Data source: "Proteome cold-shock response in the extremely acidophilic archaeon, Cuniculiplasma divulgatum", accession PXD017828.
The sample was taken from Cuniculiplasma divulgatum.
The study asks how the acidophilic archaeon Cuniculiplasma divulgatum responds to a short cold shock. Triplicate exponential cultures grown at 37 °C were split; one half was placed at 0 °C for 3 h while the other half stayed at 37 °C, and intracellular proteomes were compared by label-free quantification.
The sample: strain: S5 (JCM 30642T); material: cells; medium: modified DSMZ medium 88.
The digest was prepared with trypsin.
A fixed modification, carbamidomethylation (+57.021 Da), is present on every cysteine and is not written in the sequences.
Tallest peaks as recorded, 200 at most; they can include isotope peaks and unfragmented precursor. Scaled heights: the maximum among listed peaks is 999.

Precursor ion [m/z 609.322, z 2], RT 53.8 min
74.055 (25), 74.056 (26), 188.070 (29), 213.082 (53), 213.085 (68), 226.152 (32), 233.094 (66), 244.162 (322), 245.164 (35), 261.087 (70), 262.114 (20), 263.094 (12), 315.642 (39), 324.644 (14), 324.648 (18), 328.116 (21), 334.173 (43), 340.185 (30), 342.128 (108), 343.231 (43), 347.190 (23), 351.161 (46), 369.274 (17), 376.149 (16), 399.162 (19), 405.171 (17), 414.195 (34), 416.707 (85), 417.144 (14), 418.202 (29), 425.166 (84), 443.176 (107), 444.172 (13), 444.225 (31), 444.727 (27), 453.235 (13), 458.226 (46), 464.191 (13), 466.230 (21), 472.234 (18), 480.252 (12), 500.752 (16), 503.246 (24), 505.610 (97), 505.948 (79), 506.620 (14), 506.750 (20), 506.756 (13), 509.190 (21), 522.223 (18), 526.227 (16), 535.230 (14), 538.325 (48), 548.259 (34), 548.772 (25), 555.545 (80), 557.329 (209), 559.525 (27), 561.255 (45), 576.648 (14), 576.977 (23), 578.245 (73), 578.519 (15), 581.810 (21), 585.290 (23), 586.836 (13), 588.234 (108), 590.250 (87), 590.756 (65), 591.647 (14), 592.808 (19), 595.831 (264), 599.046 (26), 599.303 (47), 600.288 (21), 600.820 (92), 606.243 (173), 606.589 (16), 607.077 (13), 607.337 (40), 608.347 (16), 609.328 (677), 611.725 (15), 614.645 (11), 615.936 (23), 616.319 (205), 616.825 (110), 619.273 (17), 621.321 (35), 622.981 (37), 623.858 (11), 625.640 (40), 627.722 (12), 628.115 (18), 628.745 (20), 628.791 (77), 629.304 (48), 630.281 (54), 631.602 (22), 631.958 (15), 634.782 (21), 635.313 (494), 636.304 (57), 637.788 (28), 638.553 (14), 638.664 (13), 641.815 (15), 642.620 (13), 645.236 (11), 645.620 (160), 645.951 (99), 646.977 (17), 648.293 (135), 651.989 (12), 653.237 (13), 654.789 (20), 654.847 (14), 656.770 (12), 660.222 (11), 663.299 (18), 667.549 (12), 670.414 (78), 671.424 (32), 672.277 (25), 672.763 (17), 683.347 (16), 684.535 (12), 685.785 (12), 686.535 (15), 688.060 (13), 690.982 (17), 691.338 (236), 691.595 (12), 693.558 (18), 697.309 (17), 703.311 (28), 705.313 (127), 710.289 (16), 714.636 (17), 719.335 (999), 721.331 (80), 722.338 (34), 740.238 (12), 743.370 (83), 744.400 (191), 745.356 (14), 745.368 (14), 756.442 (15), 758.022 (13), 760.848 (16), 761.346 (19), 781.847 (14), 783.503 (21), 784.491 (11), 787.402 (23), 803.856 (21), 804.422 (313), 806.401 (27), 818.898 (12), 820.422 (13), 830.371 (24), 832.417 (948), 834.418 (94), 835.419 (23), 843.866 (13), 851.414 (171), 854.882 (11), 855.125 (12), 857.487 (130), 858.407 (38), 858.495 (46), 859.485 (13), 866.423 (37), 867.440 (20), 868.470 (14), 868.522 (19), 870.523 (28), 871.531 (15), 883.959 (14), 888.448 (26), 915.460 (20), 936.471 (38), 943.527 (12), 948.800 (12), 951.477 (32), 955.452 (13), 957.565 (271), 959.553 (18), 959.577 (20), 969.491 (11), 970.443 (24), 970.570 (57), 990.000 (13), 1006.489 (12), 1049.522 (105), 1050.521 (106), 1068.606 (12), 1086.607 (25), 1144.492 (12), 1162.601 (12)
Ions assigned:
y3 +EAK 347.190
y5 +PI 557.329
y6 +L 670.414
y7 +I 783.503
y8 +S 870.523
y9 +S 957.565
y10 +E 1086.607
b2 +ME 261.087
y10-H2O 1068.606
b4-H2O 417.144
a2 233.094
prec-NH3²⁺ 600.820
prec²⁺ 609.328
y8 iso1 871.531
Assignment: MESSILPIEAK
Certainty: 90%
Not ruled out: none found
PTMs: none
Chemical formula: C53H92N12O18S
Share of listed intensity explained: 14%
Backbone bonds with an ion: 7 of 10
From protein: Branched-chain-amino-acid aminotransferase (ilvE, A0A1R4A9J4)
Neutral mass: 1216.629 Da